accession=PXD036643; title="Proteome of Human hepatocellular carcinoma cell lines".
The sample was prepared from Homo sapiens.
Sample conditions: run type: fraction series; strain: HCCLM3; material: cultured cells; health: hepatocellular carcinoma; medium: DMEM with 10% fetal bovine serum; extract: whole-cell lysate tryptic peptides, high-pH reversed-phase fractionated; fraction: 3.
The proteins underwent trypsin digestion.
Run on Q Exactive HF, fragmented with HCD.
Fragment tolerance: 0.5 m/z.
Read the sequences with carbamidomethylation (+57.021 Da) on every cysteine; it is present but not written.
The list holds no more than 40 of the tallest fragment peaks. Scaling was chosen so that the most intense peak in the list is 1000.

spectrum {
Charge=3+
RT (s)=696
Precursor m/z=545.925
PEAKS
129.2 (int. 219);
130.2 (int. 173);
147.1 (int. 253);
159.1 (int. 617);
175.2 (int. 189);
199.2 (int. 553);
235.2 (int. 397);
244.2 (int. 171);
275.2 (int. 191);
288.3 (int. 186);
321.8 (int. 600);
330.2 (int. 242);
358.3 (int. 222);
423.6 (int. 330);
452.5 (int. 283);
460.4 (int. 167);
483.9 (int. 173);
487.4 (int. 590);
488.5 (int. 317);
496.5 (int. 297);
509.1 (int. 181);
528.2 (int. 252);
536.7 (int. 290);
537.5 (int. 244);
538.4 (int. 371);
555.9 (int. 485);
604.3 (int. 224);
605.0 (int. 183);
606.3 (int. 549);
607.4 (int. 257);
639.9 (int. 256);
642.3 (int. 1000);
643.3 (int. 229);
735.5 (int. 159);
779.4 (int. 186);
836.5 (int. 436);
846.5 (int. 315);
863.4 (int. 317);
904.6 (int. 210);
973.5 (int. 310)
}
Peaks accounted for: 159.1 (W immonium), 175.2 (y1), 321.8 (y7(2+)), 330.2 (a4), 358.3 (b4), 487.4 (y10(2+)), 528.2 (y6-17), 555.9 (y11(2+)), 604.3 (y12(2+)), 639.9 (y13(2+)), 642.3 (y7), 643.3 (y7 iso1), 779.4 (y8), 836.5 (y9), 973.5 (y10)
Proposed sequence: GGGWAPHHGHPGGQAGR
Match confidence: 0.99
Next best: -
PTMs: none; Formula: C70H98N28O19; Calculated monoisotopic mass: 1634.7563 Da; Share of listed intensity explained: 46%; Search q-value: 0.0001; Neutral mass: 1634.753 Da